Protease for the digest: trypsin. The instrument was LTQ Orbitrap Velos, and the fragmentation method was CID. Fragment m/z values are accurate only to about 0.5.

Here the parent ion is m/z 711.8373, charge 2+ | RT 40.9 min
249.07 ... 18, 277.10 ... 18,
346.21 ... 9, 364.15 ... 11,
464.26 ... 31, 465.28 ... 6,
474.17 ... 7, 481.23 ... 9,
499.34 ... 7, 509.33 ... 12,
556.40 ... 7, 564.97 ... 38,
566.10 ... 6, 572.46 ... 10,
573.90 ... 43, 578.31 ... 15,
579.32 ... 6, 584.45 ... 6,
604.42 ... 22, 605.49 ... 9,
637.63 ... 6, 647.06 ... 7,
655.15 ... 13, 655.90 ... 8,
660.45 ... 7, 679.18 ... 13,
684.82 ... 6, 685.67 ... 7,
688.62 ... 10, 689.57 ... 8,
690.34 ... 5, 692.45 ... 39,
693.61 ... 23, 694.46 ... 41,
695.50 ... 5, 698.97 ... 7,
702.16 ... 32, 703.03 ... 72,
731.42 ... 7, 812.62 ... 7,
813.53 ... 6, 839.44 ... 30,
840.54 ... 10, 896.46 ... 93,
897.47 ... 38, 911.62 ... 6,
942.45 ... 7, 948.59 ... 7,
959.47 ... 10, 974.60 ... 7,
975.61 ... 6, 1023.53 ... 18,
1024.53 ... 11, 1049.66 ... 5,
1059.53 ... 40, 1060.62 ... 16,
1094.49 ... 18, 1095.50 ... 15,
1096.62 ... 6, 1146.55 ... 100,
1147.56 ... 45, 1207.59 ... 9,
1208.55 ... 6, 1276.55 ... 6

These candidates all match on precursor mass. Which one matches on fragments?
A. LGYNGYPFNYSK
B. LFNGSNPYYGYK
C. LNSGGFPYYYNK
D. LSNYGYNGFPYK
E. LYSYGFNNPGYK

E fits best. Counting the matched b and y ions gives 3 for A, 3 for B, 2 for C, 3 for D and 16 for E.

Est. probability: 0.99
What each peak is: a2 at 249.07, b2 at 277.10, b3-18 at 346.21, b3 at 364.15, y4 at 464.26, y4 isotope at 465.28, a4 at 499.34, b4-18 at 509.33, a5 at 556.40, y10-18(2+) at 564.97, y10(2+) at 573.90, y5 at 578.31, y5 isotope at 579.32, b5 at 584.45, y6 at 692.45, prec-18(2+) at 703.03, b6 at 731.42, y7 at 839.44, y7 isotope at 840.54, y8 at 896.46, y8 isotope at 897.47, b8-17 at 942.45, b8 at 959.47, y9 at 1059.53, y9 isotope at 1060.62, y10 at 1146.55, y10 isotope at 1147.56, b11 at 1276.55